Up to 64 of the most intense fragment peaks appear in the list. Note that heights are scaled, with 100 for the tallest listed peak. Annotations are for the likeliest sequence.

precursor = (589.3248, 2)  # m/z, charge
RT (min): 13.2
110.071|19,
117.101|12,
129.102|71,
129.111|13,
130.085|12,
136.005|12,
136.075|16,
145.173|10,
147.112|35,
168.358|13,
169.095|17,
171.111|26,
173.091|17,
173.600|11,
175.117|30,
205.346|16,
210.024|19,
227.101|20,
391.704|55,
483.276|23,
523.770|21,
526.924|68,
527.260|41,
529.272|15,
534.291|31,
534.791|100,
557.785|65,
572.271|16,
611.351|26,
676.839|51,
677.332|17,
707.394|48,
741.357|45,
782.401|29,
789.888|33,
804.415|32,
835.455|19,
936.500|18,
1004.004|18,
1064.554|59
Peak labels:
147.112 → y1
707.394 → y7
835.455 → y8
936.500 → y9
1064.554 → y11
171.111 → b2
129.102 → y1-H2O
130.085 → y1-NH3
523.770 → y11-H2O++
Sequences that fit: {"IGATQTSTASLK": "99%"}
PTMs: none | Precursor mass error: +0.0 ppm | Backbone bonds with an ion: 6 of 11 | Protein match: Spermatogenesis-associated protein 31H1 (SPATA31H1, Q68DN1) | Residues: 1327-1338 | Protein's organism: Homo sapiens | Stretches of unproven order: T6-L11

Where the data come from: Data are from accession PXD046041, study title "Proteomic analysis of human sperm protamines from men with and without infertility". The sample was taken from Homo sapiens. Recorded for this sample: material: sperm; extract: acid-extracted protamines, gel bands of protamine 1 and 2. The sample was digested using trypsin. MS/MS acquired on Orbitrap Fusion Lumos.